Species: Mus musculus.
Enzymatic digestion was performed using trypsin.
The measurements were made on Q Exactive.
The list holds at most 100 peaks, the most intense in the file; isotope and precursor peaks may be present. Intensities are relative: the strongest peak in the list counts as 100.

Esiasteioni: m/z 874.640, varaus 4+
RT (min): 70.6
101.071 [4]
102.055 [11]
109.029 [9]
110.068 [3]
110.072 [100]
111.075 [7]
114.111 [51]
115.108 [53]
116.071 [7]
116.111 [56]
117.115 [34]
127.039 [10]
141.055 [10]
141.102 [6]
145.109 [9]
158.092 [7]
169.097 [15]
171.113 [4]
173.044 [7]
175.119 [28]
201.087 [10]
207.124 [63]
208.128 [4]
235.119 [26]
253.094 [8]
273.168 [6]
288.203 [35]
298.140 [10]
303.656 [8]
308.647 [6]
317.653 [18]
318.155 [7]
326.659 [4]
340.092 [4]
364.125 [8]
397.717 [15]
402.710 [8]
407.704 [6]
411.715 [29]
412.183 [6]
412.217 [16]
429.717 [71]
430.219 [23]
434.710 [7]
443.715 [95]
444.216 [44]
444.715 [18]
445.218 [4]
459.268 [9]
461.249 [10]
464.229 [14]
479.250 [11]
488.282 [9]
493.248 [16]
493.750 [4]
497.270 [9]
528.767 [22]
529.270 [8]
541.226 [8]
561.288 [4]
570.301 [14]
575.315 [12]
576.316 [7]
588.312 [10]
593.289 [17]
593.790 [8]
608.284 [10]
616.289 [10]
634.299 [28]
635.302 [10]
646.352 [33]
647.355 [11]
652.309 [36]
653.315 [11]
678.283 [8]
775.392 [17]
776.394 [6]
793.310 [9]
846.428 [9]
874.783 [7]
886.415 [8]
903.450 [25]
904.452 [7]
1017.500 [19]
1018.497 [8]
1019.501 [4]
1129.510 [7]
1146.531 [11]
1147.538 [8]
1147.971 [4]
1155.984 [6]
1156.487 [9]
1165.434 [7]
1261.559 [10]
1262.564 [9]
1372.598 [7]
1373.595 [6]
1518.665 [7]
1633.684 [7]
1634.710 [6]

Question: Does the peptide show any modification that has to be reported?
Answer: Affirmative: an iTRAQ 4-plex tag on the N-terminus and oxidation on M3.

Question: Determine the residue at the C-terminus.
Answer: The residue is arginine (R).

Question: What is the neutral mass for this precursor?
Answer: With 1.00728 as the proton mass, (m/z − 1.00728) × 4 = 3494.531 Da.

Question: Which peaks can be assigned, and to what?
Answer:
| m/z | ion |
|---|---|
| 175.12 | y1 +R |
| 288.20 | y2 +L |
| 488.28 | y4 +AE |
| 575.32 | y5 +S |
| 646.35 | y6 +A |
| 775.39 | y7 +E |
| 846.43 | y8 +A |
| 903.45 | y9 +G |
| 1017.50 | y10 +N |
| 1146.53 | y11 +E |
| 1261.56 | y12 +D |
| 1518.67 | y14 +EQ |
| 1633.68 | y15 +D |
| 1155.98 | y21++ |
| 464.23 | b3 +[+144.1021]-TAM[+15.9949] |
| 652.31 | b5 +ST |
| 886.42 | b7 +PH |
| 443.72 | b7++ |
| 493.25 | b8++ +V |
| 528.77 | b9++ +A |
| 593.29 | b10++ +E |
| 158.09 | y1-NH3 |
| 1129.51 | y11-NH3 |
| 1372.60 | y13-NH3 |
| 588.31 | b5-CH4SO |
| 634.30 | b5-H2O |
| 434.71 | b7-H2O++ |
| 141.10 | int PA-CO |
| 169.10 | int PA |
| 171.11 | int VA |
| 201.09 | int AE |
| 207.12 | int PH-CO |
| 235.12 | int PH |
| 253.09 | int HD |
| 298.14 | int AEP |
| 412.18 | int PAEN |
| 541.23 | int PAENE |
| 678.28 | int PAENEH |
| 101.07 | imm(Q) |
| 102.06 | imm(E) |
| 110.07 | imm(H) |
| 145.11 | whole tag |
| 114.11 | reporter ion |
| 115.11 | reporter ion |
| 116.11 | reporter ion |
| 117.12 | reporter ion |
| 111.08 | imm(H) isotope |
| 208.13 | int PH-CO isotope |
| 444.22 | b7++ isotope |
| 444.72 | b7++ 2nd isotope |
| 445.22 | b7++ 3rd isotope |
| 493.75 | b8++ isotope |
| 529.27 | b9++ isotope |
| 576.32 | y5 isotope |
| 593.79 | b10++ isotope |
| 635.30 | b5-H2O isotope |
| 647.36 | y6 isotope |
| 653.32 | b5 isotope |
| 776.39 | y7 isotope |
| 904.45 | y9 isotope |
| 1018.50 | y10 isotope |
| 1019.50 | y10 2nd isotope |
| 1147.54 | y11 isotope |
| 1156.49 | y21++ isotope |
| 1262.56 | y12 isotope |
| 1373.60 | y13-NH3 isotope |

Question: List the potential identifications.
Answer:
* [+144.1021]-TAM[+15.9949]STPHVAEPAENEHDEQDENGAEASAELR (prob. 0.99)

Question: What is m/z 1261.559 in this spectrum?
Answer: m/z 1261.559 is y12: the last 12 residues (DENGAEASAELR), charge 1+.